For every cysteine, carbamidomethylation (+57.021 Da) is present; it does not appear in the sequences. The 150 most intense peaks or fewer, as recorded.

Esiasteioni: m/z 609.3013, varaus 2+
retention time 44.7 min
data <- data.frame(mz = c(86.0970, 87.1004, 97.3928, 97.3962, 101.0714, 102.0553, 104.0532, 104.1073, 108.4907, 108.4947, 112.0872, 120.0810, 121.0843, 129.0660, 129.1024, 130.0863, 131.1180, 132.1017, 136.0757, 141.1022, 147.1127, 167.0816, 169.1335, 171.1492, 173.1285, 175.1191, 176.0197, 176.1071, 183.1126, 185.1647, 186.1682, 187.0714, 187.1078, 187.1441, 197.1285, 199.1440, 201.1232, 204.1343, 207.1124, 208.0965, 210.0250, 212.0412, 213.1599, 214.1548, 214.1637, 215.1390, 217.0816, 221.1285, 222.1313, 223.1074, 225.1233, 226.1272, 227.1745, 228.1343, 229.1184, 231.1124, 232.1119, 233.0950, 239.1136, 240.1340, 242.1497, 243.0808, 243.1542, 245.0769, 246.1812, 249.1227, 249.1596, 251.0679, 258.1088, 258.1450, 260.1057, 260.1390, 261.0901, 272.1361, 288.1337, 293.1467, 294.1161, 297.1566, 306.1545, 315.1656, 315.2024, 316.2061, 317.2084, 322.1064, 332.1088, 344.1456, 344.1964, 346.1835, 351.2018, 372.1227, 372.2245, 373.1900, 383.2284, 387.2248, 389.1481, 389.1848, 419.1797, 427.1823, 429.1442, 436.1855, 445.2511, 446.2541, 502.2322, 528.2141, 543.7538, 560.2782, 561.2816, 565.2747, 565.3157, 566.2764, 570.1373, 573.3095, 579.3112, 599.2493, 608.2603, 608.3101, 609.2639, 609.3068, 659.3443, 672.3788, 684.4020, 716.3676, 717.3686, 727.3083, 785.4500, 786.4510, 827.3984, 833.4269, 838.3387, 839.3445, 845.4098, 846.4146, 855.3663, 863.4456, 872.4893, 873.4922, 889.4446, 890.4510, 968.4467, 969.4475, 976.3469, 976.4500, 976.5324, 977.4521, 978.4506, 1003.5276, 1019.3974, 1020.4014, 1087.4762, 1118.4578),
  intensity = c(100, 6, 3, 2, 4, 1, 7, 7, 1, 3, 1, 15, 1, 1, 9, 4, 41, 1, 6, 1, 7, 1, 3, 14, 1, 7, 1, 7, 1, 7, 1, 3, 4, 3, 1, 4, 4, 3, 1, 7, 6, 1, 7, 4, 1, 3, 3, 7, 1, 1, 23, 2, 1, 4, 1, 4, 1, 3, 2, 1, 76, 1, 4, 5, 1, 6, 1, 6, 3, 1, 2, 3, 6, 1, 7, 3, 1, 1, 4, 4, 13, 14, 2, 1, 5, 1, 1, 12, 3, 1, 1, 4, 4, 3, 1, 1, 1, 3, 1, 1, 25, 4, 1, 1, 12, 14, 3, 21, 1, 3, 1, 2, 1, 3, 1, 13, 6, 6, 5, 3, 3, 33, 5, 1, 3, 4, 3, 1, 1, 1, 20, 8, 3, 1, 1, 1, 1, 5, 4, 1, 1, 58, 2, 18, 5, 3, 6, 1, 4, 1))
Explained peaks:
175.1191	y1+
346.1835	y3+
445.2511	y4+
560.2782	y5+
659.3443	y6+
716.3676	y7+
845.4098	y8+
976.4500	y9+
242.1497	b2+
373.1900	b3+
502.2322	b4+
272.1361	y2-NH3+
827.3984	y8-H2O+
1087.4762	y10-NH3+
543.7538	y10-H2O++
225.1233	b2-NH3+
214.1548	a2+
187.0714	internal EG
232.1119	internal QM-CO
233.0950	internal ME-CO
243.0808	internal ME-H2O
260.1057	internal QM
261.0901	internal ME
389.1481	internal QME
86.0970	imm. L/I
101.0714	imm. Q
102.0553	imm. E
104.0532	imm. M
112.0872	imm. R-NH3
87.1004	imm. L/I M+1
226.1272	b2-NH3+ M+1
243.1542	b2+ M+1
446.2541	y4+ M+1
561.2816	y5+ M+1
717.3686	y7+ M+1
846.4146	y8+ M+1
977.4521	y9+ M+1
978.4506	y9+ M+2
ID: LQMEGVDVGNR (0.99)
Modified residues: none
Elemental formula: C49H84N16O18S
Monoisotopic mass: 1216.5870 Da
Error: +0.8 ppm
Share of listed intensity explained: 53%
Bonds covered: 8 of 10
Taxon: Porites lobata
Observed mass: 1216.588 Da

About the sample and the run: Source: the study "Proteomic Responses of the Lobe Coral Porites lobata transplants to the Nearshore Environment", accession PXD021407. The origin of the sample is Porites lobata. Experimental condition: material: coral fragment; extract: host S9 post-mitochondrial protein fraction, tryptic digest. Protease used: trypsin. Instrument: Q Exactive, HCD.